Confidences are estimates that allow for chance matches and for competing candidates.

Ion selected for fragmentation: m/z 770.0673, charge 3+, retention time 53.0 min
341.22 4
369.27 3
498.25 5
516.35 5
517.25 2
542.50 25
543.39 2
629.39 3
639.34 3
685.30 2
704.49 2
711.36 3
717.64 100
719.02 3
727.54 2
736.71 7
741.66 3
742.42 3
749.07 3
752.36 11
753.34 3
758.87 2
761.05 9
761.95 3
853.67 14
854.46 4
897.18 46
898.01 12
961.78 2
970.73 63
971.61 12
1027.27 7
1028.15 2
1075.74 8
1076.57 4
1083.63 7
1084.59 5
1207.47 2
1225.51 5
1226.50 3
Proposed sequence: GPTIFSPFC[+57.0215]SMPPLFPTVGKK [very likely]
Formula: C109H166N24O27S2; Intensity explained: 49%; Backbone bonds with an ion: 6 of 20; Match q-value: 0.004
Peak identities: y6 (629.39), y10 (1083.63), y10++ (542.50), y15++ (853.67), y16++ (897.18), y17++ (970.73), y18++ (1027.27), b4 (369.27), b5 (516.35), b11 (1225.51), b5-H2O (498.25), a4 (341.22), b5 isotope (517.25), y10 isotope (1084.59), b11 isotope (1226.50)

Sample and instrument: Conditions of this sample: run type: standard; material: synthetic tryptic peptide pool. Which instrument and fragmentation? Orbitrap Fusion ETD and CID. Expect fragment mass errors of up to 0.5 m/z. The peptides are synthetic standards.